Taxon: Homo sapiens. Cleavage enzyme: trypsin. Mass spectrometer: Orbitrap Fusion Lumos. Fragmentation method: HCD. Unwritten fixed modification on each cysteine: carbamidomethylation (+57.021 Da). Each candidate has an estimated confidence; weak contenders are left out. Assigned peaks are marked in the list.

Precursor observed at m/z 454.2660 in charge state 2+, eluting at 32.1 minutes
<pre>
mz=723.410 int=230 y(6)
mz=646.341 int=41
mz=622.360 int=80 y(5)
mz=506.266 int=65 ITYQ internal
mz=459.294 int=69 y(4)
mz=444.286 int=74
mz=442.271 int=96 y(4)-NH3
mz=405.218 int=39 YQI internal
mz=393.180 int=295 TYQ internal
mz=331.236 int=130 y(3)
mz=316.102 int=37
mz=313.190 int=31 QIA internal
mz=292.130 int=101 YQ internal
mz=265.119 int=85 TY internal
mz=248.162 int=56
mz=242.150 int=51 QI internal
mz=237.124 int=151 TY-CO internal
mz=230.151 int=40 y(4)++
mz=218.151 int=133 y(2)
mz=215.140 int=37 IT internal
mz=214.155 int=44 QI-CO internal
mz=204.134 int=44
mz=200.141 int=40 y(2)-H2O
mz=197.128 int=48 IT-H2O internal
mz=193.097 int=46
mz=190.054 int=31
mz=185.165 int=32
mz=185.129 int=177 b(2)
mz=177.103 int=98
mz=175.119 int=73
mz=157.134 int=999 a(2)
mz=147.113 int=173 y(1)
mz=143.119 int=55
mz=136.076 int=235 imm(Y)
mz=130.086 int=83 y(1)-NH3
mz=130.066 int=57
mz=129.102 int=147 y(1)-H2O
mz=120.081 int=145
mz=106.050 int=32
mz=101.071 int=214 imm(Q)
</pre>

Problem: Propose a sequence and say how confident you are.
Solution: AITYQIAK
Confidence: 99%

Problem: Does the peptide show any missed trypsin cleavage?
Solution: Missed sites: 0.

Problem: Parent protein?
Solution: Something about silencing protein 10 (UTP3, Q9NQZ2), residues 410 to 417.

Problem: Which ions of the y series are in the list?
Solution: y1, y2, y3, y4, y5 and y6.

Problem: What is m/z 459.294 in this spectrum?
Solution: You are looking at y(4) at m/z 459.294, which corresponds to the last 4 residues (QIAK), charge 1+.